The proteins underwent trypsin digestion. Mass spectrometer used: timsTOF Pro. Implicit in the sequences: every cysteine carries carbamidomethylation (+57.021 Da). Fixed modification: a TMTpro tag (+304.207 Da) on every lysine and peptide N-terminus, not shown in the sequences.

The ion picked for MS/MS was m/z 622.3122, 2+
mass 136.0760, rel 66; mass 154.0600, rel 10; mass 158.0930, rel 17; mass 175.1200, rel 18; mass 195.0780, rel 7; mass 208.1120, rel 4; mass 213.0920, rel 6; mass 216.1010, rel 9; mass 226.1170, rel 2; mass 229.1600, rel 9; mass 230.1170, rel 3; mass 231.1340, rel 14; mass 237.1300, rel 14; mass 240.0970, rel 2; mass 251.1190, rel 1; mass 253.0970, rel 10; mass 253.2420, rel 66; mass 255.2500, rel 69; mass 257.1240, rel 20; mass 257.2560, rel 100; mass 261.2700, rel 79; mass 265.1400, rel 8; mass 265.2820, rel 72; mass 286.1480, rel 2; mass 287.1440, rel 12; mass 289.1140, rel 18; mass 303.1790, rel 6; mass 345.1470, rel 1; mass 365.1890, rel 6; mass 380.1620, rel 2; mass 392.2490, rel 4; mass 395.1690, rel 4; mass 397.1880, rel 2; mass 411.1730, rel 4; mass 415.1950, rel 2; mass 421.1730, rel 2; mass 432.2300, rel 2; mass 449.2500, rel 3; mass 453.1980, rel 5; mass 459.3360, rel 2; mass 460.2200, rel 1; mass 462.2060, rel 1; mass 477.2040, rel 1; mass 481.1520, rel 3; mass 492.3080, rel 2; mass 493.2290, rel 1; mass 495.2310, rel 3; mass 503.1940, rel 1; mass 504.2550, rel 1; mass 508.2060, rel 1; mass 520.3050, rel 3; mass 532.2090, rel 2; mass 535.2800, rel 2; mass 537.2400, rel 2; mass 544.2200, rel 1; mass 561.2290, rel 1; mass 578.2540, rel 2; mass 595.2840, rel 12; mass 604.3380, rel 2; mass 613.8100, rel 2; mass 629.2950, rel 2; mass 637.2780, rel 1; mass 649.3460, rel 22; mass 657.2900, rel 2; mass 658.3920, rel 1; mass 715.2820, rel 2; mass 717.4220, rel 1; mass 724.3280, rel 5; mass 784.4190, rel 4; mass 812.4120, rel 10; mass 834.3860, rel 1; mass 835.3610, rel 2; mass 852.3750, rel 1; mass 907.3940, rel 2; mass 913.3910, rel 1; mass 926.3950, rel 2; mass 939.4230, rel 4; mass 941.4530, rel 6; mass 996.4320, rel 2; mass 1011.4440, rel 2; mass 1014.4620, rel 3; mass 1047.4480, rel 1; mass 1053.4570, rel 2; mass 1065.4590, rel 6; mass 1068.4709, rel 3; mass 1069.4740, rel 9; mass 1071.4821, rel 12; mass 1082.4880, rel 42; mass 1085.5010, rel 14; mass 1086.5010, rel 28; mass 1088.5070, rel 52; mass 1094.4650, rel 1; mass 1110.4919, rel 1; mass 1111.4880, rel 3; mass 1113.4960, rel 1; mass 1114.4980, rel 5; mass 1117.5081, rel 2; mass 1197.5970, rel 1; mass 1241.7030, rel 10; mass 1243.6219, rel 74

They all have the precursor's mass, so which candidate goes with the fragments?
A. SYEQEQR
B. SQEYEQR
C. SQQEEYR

B; SQEYEQR.

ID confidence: 99%
Fragment matches: 136.08: Y immonium, 158.09: y1-17, 175.12: y1, 286.15: y2-17, 303.18: y2, 392.25: b1, 415.20: y3-17, 492.31: a2, 520.31: b2, 578.25: y4-17, 595.28: y4, 613.81: prec-17^2, 649.35: b3, 724.33: y5, 784.42: a4, 812.41: b4, 834.39: y6-18, 835.36: y6-17, 852.38: y6, 941.45: b5, 1243.62: prec